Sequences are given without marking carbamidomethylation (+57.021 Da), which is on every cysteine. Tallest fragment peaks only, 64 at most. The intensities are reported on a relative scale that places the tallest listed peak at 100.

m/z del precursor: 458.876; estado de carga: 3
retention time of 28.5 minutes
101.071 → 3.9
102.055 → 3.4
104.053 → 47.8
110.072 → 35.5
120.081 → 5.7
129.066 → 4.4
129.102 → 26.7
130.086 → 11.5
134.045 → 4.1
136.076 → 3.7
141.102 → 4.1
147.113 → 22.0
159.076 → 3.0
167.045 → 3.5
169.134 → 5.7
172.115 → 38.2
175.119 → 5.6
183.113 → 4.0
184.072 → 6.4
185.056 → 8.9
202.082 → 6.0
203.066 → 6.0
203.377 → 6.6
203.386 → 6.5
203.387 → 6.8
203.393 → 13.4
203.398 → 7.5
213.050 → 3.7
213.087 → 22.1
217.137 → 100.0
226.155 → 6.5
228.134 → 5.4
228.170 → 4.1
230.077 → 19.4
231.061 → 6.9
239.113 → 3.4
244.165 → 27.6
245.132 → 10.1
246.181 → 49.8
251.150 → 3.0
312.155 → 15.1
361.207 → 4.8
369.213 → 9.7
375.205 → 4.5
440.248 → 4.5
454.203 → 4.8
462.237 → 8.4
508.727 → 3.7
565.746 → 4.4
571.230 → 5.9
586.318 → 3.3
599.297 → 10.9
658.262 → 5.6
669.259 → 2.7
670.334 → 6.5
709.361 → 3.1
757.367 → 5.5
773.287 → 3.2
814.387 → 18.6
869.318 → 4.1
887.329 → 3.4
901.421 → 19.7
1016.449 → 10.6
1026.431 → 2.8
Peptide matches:
- MLNDSGSAHSMPK (99%)
Formula: C55H91N17O20S2
Intensity explained: 59%
Species: Homo sapiens
Measured neutral mass: 1373.606 Da
Order not shown by the fragments: M1-L2
Ion assignments: Imm-M at 104.053, Imm-H at 110.072, y1-H2O at 129.102, y1-NH3 at 130.086, y1 at 147.113, internal SA at 159.076, internal DS-H2O at 185.056, internal ND-CO at 202.082, internal DS at 203.066, a2 at 217.137, y2-H2O at 226.155, internal LN at 228.134, internal ND at 230.077, y2 at 244.165, b2 at 245.132, y3 at 375.205, y4 at 462.237, y10^2 at 508.727, y11^2 at 565.746, y5 at 599.297, y6 at 670.334, y7 at 757.367, y8 at 814.387, y9 at 901.421, y10 at 1016.449

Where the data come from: In terms of species, the sample is from Homo sapiens. Recorded for this sample: strain: U2OS; material: cells; method: Q Exactive HF; fraction: F1. The fragments were produced by HCD.